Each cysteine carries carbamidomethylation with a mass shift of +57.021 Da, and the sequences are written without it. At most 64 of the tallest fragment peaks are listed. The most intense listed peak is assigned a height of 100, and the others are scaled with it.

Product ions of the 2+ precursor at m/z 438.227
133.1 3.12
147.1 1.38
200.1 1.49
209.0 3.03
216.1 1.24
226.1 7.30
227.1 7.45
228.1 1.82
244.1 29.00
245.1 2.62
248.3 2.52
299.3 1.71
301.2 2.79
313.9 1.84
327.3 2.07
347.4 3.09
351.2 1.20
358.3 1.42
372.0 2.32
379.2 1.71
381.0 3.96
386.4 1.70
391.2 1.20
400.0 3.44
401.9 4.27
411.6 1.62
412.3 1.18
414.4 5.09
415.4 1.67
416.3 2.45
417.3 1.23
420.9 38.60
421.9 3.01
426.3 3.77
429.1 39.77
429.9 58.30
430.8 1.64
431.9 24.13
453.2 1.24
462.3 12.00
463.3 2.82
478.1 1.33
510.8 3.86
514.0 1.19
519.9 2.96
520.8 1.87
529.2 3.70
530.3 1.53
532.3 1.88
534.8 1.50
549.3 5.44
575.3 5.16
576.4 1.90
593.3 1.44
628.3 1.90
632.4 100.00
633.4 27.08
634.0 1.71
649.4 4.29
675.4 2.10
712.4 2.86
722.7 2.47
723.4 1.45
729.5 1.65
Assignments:
* 248.3 = y2
* 462.3 = y4
* 575.3 = y5
* 632.4 = y6
* 244.1 = b2
* 301.2 = b3
* 414.4 = b4
* 529.2 = b5
* 226.1 = b2-H2O
* 227.1 = b2-NH3
* 712.4 = b7-NH3
* 429.1 = precursor-H2O 2+
* 415.4 = b4 isotope
* 463.3 = y4 isotope
* 530.3 = b5 isotope
* 576.4 = y5 isotope
* 633.4 = y6 isotope
Call: DQGLDVTK
P(correct): 99%
Chemical formula: C36H62N10O15; Share of listed intensity explained: 54%; Bonds covered: 5 of 7

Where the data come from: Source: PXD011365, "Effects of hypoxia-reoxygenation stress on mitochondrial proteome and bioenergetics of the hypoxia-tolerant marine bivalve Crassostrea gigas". The analysed material came from Magallana gigas. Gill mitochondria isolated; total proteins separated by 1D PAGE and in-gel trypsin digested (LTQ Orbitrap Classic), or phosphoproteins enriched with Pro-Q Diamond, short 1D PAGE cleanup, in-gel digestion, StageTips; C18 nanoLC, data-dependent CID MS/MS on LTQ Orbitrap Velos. Conditions of this sample: material: gill mitochondria; extract: phosphoprotein-enriched mitochondrial proteins. The digestion used trypsin. Fragment tolerance: 0.5 m/z.